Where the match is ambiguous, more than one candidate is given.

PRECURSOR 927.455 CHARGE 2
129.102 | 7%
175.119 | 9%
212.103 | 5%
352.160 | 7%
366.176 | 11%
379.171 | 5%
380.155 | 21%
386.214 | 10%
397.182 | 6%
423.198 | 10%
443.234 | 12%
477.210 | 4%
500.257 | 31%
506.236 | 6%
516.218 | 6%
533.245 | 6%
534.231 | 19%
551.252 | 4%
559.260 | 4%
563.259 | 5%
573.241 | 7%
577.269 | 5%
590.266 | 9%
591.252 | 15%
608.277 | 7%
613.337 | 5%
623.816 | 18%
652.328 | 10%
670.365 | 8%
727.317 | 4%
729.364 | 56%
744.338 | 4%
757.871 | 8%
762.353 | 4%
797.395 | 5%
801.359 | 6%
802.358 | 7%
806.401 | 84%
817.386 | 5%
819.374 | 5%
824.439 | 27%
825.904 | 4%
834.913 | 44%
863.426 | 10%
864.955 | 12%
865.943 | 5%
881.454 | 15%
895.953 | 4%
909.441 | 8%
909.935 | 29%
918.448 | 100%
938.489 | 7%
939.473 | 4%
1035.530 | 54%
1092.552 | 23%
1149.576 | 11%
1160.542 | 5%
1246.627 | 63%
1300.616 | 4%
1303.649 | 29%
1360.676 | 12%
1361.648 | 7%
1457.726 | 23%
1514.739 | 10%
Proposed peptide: QGGPGPGGPGGPGGPGGLGGPNR (prob. 0.99)
Modified residues: none; Chemical formula: C77H120N28O26; Theoretical neutral mass: 1852.8929 Da; Bonds covered: 19 of 22; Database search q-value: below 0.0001; Neutral mass: 1852.895 Da
Matched peaks: y1 (175.12), PN internal (212.10), PGPGG internal (366.18), b5-H2O (379.17), b5-NH3 (380.16), y3 (386.21), b5 (397.18), PGGPGG internal (423.20), y4 (443.23), b6-NH3 (477.21), y5 (500.26), b7-H2O (533.25), b7-NH3 (534.23), b7 (551.25), b8-H2O (590.27), b8-NH3 (591.25), b8 (608.28), y6 (613.34), y15(2+) (623.82), y16(2+) (652.33), y7 (670.37), y18(2+) (729.36), b10-H2O (744.34), y19(2+) (757.87), b10 (762.35), b11-H2O (801.36), y20(2+) (806.40), b11 (819.37), y9 (824.44), y21(2+) (834.91), y22(2+) (863.43), y10 (881.45), parent-H2O(2+) (918.45), y12 (1035.53), y13 (1092.55), y14 (1149.58), y15 (1246.63), y16 (1303.65), y17 (1360.68), y18 (1457.73), y19 (1514.74)

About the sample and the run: organism=Nasonia vitripennis. Peptides were produced with trypsin as the protease. Acquisition instrument: Q Exactive HF.